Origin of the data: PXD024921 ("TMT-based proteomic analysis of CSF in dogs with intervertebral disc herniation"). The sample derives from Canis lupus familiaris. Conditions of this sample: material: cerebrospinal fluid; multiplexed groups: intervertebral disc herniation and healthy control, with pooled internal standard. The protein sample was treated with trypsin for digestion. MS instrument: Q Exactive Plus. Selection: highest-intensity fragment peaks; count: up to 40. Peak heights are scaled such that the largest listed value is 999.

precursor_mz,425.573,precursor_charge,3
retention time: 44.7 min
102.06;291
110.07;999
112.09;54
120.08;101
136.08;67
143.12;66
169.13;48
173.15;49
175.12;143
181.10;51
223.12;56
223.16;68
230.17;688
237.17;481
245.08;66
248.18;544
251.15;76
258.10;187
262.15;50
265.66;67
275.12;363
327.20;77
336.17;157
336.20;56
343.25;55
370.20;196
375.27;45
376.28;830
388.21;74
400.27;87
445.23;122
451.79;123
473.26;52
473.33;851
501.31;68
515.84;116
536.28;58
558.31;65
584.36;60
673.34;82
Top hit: HHLGLDEPK[+229.1629]
Match confidence: 99%
PTMs: a TMT 6/10/11-plex tag on K9 | Theoretical neutral mass: 1273.6982 Da | Share of listed intensity explained: 70% | Bonds covered: 7 of 8 | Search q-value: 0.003
Peak labels:
ion	m/z
immonium H	110.07
y2	473.33
y1	376.28
whole tag	230.17
y2²⁺	237.17
b2	275.12
immonium E	102.06
b3-H2O	370.20
b4	445.23
b6	673.34
int(HL)	251.15
b3	388.21
int(HL-CO)	223.16
int(DE)	245.08
b5	558.31
y3-H2O	584.36
b4²⁺	223.12